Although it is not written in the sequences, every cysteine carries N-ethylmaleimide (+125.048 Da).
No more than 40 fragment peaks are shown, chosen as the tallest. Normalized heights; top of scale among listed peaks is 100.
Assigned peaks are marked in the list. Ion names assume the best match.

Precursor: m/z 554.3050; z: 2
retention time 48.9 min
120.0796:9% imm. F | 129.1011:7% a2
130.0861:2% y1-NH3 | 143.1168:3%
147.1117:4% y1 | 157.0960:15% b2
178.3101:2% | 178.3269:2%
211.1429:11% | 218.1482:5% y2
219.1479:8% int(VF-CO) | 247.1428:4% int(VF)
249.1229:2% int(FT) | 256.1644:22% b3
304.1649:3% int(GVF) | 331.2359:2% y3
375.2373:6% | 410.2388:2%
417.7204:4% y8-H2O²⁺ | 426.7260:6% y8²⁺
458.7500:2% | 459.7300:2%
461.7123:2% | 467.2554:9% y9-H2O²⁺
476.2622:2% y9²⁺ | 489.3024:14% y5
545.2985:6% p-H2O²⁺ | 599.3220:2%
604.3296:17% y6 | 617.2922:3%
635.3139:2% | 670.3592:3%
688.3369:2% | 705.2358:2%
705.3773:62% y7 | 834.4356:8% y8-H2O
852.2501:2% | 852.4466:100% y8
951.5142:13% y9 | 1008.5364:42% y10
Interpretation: VGVFTDGTIAK
How sure: 99%
Molecular formula: C50H82N12O16
Theoretical neutral mass: 1106.5972 Da
Error: -1.6 ppm
Matched intensity: 88%
Backbone bonds with an ion: 9 of 10
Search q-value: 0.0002
Neutral mass: 1106.595 Da

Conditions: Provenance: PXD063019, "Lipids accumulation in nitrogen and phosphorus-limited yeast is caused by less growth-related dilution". The study's record names Yarrowia lipolytica and Rhodotorula toruloides. The sample: strain: IFO0880; material: cells; method: label-free data-dependent acquisition, Orbitrap Fusion Lumos. Proteolytic enzyme: trypsin. Fragmentation used: HCD.